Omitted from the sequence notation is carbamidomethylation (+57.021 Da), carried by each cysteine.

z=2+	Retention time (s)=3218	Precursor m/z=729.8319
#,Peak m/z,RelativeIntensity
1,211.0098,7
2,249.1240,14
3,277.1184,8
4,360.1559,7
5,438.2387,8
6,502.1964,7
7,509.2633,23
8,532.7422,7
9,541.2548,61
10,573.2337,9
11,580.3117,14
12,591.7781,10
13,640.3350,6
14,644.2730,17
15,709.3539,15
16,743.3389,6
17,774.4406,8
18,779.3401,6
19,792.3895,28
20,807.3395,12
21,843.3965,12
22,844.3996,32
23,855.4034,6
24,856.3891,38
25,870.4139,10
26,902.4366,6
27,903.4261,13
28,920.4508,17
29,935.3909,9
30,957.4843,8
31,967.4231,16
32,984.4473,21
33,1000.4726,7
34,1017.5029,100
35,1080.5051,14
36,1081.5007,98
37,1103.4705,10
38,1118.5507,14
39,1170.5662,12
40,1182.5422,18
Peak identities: y9-CH4SO at 1017.5029; y9 at 1081.5007; y9^2 at 541.2548; y7 at 856.3891; y7-CH4SO at 792.3895; y8 at 984.4473; y10 at 1182.5422; y8-CH4SO at 920.4508; internal PQM[Oxidation]Q[Deamidated]AA at 644.2730; y8-NH3 at 967.4231; y6 at 709.3539; y10-CH4SO at 1118.5507; a2 at 249.1240; y5 at 580.3117; y10^2 at 591.7781; internal PQM[Oxidation]Q[Deamidated]A at 573.2337; b2 at 277.1184; y3 at 438.2387; internal PQM[Oxidation]Q[Deamidated] at 502.1964; y9-NH3^2 at 532.7422; b3-H2O at 360.1559
Best match: EFTPQM[Oxidation]Q[Deamidated]AAYQK 98%
Chemical formula: C64H95N15O22S | Intensity explained: 72% | Cleavages seen: 7 of 11 | Protein's organism: Homo sapiens | Measured neutral mass: 1457.649 Da

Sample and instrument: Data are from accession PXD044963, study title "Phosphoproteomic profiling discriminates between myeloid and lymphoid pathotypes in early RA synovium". The biological source of the sample is Homo sapiens. Experimental condition: material: synovial tissue biopsy; clinical group: rheumatoid arthritis, lymphoid pathotype; treatment: none (treatment-naive); extract: total proteome. For digestion, trypsin was used. Data acquired on Q Exactive.